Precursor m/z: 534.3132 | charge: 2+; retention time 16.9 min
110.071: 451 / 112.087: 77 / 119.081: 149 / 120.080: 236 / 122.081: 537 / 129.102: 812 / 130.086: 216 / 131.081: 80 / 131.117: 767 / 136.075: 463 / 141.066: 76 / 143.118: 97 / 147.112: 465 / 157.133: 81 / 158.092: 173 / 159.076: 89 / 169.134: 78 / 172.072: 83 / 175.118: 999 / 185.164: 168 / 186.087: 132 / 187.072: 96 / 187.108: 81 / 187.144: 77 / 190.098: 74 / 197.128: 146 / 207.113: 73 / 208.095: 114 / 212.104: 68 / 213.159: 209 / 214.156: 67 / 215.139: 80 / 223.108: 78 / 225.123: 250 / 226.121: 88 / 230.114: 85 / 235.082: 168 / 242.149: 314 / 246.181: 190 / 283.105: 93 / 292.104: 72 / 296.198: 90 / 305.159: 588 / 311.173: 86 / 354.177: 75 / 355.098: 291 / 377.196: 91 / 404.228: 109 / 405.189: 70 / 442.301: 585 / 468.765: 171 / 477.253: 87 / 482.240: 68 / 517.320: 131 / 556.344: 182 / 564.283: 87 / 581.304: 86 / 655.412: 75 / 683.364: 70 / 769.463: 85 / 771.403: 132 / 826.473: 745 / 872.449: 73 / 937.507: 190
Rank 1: LQGNVNPVVK - 0.99
Modifications: none
Elemental formula: C47H82N14O14
Calculated mass: 1066.6135 Da
Cleavages seen: 6 of 9
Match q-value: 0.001
Fragment matches: 129.102 is y1-H2O+, 130.086 is y1-NH3+, 147.112 is y1+, 214.156 is a2+, 225.123 is b2-NH3+, 242.149 is b2+, 246.181 is y2+, 296.198 is internal PVV, 311.173 is internal VNP, 442.301 is y4+, 556.344 is y5+, 655.412 is y6+, 826.473 is y8+, 937.507 is y9-NH3+

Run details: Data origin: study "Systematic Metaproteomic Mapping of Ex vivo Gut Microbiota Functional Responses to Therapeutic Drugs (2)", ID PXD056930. Sample details: organism: human gut metagenome; material: feces (ex vivo cultured gut microbiota). The proteins underwent trypsin digestion. The measurements used Orbitrap Exploris 480 as the mass spectrometer and HCD for fragmentation.